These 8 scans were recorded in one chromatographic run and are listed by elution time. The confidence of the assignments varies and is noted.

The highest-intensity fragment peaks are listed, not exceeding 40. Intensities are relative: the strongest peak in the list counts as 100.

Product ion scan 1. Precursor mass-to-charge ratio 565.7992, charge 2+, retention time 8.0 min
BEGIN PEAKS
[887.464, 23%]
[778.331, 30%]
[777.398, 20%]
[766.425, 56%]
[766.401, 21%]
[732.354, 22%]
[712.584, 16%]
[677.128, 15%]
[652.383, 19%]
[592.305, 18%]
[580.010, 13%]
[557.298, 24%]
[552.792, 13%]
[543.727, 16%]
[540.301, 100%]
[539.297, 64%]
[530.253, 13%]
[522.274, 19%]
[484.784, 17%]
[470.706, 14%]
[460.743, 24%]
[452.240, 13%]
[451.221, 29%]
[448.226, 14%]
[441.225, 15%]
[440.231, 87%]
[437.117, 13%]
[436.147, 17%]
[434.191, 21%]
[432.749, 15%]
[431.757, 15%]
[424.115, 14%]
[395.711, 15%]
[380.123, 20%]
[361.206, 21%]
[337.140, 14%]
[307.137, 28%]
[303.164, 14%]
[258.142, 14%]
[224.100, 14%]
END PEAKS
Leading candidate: (-18.01)-EVGPNIVHQR
Probability: 0.35
Next best: something else, 0.65
Explained peaks: y3 +HQR at 440.231, y4 +V at 539.297, y5 +I at 652.383, y6 +N at 766.425, b6 at 592.305, y4-NH3 at 522.274, y8-NH3 2+ at 452.240

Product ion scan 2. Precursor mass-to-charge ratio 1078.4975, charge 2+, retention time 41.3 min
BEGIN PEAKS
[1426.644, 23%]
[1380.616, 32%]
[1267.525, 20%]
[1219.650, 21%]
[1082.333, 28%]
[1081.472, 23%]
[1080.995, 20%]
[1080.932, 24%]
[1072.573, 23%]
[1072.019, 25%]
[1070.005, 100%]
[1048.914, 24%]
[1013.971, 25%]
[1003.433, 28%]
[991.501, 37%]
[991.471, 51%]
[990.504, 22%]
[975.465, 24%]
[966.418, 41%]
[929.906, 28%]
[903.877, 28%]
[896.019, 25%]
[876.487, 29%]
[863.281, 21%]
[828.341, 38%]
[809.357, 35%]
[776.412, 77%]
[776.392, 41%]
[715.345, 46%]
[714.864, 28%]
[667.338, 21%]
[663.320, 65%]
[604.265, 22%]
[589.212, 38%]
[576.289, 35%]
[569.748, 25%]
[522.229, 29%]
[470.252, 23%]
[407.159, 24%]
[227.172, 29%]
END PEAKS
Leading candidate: LLDQGTSQC(+57.02)YDVLSSDVQK
Probability: 0.90
Explained peaks: y5 at 576.289, y6 +S at 663.320, y7 +L at 776.412, y9 +DV at 990.504, b2 +LL at 227.172, b4 +DQ at 470.252, b7 +GTS at 715.345, b9 +QC(+57.02) at 1003.433

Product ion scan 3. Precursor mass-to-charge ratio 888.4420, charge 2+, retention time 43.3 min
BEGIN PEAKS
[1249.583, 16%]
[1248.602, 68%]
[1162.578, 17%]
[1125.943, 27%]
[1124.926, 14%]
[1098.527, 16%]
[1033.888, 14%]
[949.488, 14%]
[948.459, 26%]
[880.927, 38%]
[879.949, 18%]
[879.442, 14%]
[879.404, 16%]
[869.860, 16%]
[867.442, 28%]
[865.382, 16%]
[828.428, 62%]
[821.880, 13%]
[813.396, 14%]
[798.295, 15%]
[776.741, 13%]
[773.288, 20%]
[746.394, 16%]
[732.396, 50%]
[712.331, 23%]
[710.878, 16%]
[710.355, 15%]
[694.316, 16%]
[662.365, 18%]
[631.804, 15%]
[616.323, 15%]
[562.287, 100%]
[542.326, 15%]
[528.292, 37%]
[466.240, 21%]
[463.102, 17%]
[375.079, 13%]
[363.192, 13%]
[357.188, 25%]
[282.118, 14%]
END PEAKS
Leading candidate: GWLK(+43.01)SNVSEAVAQSTR
Probability: 0.40
Next best: something else, 0.60
Explained peaks: y3 +STR at 363.192, y5 +AQ at 562.287, y7 +AV at 732.396, y9 +SE at 948.459, y12 +SNV at 1248.602, y13 2+ +K(+43.01) at 710.355, b3 +GWL at 357.188, b4 +K(+43.01) at 528.292, b7 +SNV at 828.428, b6-NH3 at 712.331, prec-H2O 2+ at 879.442, prec-H2O 2+ iso1 at 879.949

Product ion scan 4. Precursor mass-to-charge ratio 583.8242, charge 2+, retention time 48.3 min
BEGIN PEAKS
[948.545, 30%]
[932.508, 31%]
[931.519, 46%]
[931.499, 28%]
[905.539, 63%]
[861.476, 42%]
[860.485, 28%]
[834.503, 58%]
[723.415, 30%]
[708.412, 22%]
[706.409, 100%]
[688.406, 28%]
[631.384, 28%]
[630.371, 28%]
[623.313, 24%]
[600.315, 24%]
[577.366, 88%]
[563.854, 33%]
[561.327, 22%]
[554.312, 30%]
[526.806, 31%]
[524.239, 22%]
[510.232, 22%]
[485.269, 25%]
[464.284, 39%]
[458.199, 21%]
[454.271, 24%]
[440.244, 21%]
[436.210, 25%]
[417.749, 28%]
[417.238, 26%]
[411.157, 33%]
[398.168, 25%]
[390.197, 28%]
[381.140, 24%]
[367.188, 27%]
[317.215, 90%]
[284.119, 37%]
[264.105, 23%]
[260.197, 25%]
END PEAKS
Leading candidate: no reliable match

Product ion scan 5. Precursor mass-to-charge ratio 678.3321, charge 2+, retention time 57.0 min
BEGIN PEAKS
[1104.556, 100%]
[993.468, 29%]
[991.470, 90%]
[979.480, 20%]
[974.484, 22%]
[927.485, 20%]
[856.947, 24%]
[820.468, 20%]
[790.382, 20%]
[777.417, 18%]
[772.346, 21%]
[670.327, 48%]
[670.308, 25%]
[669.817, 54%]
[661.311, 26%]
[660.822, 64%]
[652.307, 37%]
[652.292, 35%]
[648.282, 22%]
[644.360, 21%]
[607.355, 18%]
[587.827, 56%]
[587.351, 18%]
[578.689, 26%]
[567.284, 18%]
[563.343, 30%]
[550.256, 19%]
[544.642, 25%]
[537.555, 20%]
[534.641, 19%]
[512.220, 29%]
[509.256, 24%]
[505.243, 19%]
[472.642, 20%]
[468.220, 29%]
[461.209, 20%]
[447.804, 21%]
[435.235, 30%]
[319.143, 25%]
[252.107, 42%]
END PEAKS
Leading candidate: not identified

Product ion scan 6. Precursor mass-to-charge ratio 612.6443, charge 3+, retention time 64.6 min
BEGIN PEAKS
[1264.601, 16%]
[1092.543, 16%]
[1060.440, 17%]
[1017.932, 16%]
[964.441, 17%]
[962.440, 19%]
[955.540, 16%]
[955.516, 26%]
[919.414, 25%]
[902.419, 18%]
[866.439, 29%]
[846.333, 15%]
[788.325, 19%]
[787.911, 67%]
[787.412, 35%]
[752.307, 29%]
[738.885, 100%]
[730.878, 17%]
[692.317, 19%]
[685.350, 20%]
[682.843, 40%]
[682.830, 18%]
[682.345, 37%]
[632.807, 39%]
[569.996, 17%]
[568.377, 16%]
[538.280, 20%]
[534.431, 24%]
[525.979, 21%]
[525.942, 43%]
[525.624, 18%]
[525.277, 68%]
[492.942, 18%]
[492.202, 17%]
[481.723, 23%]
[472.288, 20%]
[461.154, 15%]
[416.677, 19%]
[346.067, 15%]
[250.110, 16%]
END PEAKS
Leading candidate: DFPLVDGHN(+0.98)DLPQVLR
Probability: 0.55
Next best: DFPLVDGHNDLPQ(+0.98)VLR, 0.25; something else, 0.20
The peaks do not settle the modification site.
Explained peaks, taking the likeliest candidate: y8 at 955.516, y11 2+ +DGH at 632.807, y12 2+ +V at 682.345, y13 2+ +L at 738.885, y14 2+ +P at 787.412, y14 3+ at 525.277, y9-NH3 2+ at 538.280, y12 2+ iso1 at 682.843

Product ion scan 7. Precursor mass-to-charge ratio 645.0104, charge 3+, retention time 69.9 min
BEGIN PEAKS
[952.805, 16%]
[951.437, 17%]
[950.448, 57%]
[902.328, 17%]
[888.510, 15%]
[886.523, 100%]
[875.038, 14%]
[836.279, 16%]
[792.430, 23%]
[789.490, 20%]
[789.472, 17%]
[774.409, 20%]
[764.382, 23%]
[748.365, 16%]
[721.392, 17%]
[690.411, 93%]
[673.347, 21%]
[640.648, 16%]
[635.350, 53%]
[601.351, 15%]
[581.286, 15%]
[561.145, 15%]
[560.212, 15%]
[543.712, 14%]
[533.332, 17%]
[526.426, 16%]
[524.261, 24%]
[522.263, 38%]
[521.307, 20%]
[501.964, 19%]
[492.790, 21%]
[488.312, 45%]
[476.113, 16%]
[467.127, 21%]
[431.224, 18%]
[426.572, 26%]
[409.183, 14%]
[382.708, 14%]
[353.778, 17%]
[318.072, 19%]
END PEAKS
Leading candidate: DLHRLEEGPPVTTVLTR
Probability: 0.80
Next best: something else, 0.20
Explained peaks: y4 at 488.312, y6 +TT at 690.411, y7 +V at 789.490, y8 +P at 886.523, b5 at 635.350, b6 2+ +E at 382.708, b8 +EG at 950.448, b9 2+ +P at 524.261, b14-NH3 2+ at 764.382

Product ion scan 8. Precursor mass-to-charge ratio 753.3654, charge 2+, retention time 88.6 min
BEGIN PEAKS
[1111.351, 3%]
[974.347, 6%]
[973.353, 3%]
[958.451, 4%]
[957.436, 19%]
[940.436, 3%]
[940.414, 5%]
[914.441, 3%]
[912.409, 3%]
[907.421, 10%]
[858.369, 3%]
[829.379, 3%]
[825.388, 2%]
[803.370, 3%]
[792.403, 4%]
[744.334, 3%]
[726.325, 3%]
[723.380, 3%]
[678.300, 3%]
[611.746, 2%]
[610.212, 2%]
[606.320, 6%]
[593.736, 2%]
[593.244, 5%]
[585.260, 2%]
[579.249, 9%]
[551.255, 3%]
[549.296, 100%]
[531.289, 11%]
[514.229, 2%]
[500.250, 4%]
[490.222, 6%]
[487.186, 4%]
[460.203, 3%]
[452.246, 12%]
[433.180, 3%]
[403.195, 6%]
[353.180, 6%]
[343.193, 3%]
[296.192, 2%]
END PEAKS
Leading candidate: HHAHDTGVLEHPR
Probability: 0.50
Next best: something else, 0.50
Explained peaks: no assignments

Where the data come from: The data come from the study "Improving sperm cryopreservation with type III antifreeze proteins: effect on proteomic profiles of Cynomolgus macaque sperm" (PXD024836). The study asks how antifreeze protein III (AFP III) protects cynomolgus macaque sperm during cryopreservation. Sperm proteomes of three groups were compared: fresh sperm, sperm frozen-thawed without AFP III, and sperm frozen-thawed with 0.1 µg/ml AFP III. Conditions of this sample: organism: Macaca fascicularis; material: sperm. Enzyme used for proteolysis: trypsin. Spectra were acquired on timsTOF Pro.